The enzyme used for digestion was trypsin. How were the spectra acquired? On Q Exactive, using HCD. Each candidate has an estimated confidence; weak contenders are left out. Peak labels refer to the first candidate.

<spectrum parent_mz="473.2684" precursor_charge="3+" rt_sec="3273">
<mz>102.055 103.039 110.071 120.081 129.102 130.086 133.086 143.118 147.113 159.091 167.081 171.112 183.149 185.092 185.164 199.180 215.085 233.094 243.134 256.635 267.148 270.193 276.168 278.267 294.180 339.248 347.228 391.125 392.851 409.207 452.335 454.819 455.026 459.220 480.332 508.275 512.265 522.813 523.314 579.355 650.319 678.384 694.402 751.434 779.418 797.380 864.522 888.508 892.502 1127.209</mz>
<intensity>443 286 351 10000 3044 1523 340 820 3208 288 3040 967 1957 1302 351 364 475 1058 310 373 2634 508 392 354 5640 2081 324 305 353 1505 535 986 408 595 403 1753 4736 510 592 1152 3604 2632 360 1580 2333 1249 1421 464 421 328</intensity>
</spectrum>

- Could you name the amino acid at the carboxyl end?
  Lysine (K).

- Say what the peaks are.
  - a1+, 102.055
- F immonium, 120.081
- y1-H2O+, 129.102
- y1-NH3+, 130.086
- internal-IG-CO, 143.118
- y1+, 147.113
- internal-IG, 171.112
- a2+, 233.094
- b4-H2O++, 256.635
- internal-IR, 270.193
- y2-H2O+, 276.168
- y2+, 294.180
- y3+, 409.207
- internal-IRPI, 480.332
- y4+, 508.275
- b4-H2O+, 512.265
- y9++, 522.813
- y9++ isotope, 523.314
- y10++, 579.355
- y6+, 678.384
- b7-H2O+, 779.418
- b8-H2O+, 892.502

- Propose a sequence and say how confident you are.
  1) EMIRPIGLVDFK | confident

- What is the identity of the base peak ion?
  The peak at m/z 120.081 comes from F immonium, that is, the immonium ion of phenylalanine.

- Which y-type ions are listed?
  y1, y2, y3, y4, y6, y9 and y10.

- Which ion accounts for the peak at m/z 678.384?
  At m/z 678.384: y6+, corresponding to the last 6 residues (GLVDFK), charge 1+.